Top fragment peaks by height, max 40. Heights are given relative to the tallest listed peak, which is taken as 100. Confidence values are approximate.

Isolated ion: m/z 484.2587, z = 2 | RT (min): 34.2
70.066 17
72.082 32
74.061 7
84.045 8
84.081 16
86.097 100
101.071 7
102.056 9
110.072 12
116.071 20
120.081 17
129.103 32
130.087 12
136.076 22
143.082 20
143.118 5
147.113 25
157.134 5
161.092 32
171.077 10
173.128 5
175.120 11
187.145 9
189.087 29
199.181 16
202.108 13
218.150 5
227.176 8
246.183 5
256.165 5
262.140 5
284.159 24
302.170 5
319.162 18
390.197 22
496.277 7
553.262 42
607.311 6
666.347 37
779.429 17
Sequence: STIIYAGDK, very high
Modified residues: none; Chemical formula: C43H70N10O15; Error: +0.7 ppm; Matched intensity: 69%; Bonds covered: 7 of 8; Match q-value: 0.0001; Order taken from the database: S1-T2
Annotated peaks:
74.061 → imm. T
84.081 → imm. K-NH3
86.097 → imm. L/I
129.103 → y1-H2O
130.087 → y1-NH3
136.076 → imm. Y
147.113 → y1
161.092 → a2
171.077 → b2-H2O
189.087 → b2
199.181 → internal II-CO
227.176 → internal II
262.140 → y2
284.159 → b3-H2O
302.170 → b3
319.162 → y3
390.197 → y4
553.262 → y5
666.347 → y6
779.429 → y7

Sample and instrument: The digesting enzyme was trypsin. Instrument: Q Exactive HF-X (fragmentation by HCD).